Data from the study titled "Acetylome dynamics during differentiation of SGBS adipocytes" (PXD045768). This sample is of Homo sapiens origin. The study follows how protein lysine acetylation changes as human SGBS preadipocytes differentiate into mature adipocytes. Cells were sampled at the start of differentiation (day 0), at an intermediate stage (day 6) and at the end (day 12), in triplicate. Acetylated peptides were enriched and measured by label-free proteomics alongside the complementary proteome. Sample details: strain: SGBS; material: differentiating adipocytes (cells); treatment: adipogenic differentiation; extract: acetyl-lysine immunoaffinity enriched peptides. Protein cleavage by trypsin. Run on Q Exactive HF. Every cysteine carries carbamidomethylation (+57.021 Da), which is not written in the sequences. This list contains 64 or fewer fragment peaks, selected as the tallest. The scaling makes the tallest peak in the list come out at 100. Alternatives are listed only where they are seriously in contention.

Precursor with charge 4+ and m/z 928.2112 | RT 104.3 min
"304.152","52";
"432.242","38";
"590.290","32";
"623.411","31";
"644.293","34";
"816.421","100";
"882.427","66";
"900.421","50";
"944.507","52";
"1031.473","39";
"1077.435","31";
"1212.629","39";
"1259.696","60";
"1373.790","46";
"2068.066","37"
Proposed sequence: HYGIGWVSMANAGPDTNGSQFFITLTKPTWLDGK (prob. 60%)
Identified fragments:
y4 432.242
b12++ 644.293
y7 816.421
b8-H2O 882.427
b8 900.421
y8 944.507
b9 1031.473
y11 1259.696